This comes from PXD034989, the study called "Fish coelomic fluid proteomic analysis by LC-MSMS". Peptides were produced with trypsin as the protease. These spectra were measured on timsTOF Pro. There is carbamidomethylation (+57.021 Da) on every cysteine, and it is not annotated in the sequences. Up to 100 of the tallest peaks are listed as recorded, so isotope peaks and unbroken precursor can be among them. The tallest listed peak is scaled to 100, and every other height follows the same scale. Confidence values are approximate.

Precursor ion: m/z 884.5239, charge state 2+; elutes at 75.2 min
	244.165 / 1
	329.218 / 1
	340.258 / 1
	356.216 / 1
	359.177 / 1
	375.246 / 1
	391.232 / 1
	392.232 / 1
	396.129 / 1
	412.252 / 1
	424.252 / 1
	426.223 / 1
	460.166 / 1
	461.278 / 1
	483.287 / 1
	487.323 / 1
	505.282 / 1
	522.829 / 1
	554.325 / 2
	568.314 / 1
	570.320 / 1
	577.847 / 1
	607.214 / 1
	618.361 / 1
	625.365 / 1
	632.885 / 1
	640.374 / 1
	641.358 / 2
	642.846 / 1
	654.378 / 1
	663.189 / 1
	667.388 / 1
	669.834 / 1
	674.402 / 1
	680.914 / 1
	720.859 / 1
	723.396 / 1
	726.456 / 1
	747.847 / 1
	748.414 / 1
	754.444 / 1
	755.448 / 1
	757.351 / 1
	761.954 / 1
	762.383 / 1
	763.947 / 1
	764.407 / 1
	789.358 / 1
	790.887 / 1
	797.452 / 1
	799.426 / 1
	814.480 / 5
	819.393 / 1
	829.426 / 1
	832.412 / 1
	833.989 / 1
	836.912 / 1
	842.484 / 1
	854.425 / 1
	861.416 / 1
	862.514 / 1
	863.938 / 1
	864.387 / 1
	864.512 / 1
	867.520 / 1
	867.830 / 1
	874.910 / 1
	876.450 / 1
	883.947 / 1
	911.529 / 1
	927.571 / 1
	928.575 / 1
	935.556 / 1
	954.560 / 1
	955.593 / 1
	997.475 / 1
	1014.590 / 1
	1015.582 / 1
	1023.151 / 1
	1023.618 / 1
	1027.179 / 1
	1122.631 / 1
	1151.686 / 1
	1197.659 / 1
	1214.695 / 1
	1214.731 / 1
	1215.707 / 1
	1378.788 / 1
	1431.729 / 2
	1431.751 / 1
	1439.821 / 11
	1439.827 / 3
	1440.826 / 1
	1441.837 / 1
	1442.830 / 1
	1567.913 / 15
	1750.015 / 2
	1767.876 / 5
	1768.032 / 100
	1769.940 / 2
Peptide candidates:
#1 TVKPGASLSLPVLNFPK (confident)
Chemical formula: C83H138N20O22
Calculated mass: 1767.0295 Da
Intensity explained: 71%
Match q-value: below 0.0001
Explained peaks: y2 +PK (244.165) | y3 +F (391.232) | y4 +N (505.282) | y5 +L (618.361) | y7 +PV (814.480) | y8 +L (927.571) | y9 +S (1014.590) | y11 +SL (1214.695) | y14 +PGA (1439.827) | y15 +K (1567.913) | y16^2+ +V (833.989) | b3 +TVK (329.218) | b5 +PG (483.287) | b6 +A (554.325) | b7 +S (641.358) | b8 +L (754.444) | b10 +SL (954.560) | y7-17 (797.452) | parent (1768.032) | internal-PVLN (424.252) | b8 isotope (755.448) | y8 isotope (928.575) | y11 isotope (1215.707) | y14 isotope (1440.826)